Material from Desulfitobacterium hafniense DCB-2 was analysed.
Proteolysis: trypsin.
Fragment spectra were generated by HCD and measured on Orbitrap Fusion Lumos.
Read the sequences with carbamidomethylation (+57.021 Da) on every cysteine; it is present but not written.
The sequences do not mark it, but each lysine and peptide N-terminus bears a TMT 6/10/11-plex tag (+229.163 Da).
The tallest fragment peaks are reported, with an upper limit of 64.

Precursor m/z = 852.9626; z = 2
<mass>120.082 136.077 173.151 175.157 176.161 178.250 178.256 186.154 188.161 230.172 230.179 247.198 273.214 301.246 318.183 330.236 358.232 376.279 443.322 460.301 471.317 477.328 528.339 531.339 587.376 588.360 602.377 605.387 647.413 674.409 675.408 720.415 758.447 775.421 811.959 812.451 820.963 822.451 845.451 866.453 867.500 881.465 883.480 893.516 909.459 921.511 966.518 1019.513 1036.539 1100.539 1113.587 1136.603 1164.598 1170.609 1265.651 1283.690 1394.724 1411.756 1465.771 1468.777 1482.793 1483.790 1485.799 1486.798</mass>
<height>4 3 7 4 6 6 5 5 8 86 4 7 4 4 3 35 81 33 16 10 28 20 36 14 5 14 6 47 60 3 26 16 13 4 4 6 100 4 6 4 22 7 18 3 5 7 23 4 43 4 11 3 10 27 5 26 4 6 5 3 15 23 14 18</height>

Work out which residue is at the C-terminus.
Lysine (K)

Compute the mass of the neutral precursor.
Result 1703.911 Da; calc: (m/z − 1.00728) × 2.

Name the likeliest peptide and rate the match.
QLGFM[+15.9949]YDQTK, 0.99

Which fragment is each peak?
376.28 (y1), 477.33 (y2), 605.39 (y3), 720.42 (y4), 883.48 (y5), 358.23 (b1), 471.32 (b2), 528.34 (b3), 675.41 (b4), 822.45 (b5), 1100.54 (b7), 460.30 (y2-NH3), 587.38 (y3-H2O), 588.36 (y3-NH3), 866.45 (y5-NH3), 966.52 (y6-CH4SO), 1113.59 (y7-CH4SO), 1170.61 (y8-CH4SO), 1283.69 (y9-CH4SO), 758.45 (b5-CH4SO), 921.51 (b6-CH4SO), 1036.54 (b7-CH4SO), 1164.60 (b8-CH4SO), 1265.65 (b9-CH4SO), 330.24 (a1), 443.32 (a2), 647.41 (a4), 820.96 (precursor-CH4SO^2+), 318.18 (int(LGF)), 120.08 (imm F), 136.08 (imm Y), 230.17 (intact tag)

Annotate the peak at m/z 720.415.
The peak at m/z 720.415 is assigned to y4, which represents the last 4 residues (DQTK), charge 1+.

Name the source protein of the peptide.
4Fe-4S ferredoxin iron-sulfur binding domain protein (Dhaf_3360, B8G2M8), residues 50 to 59.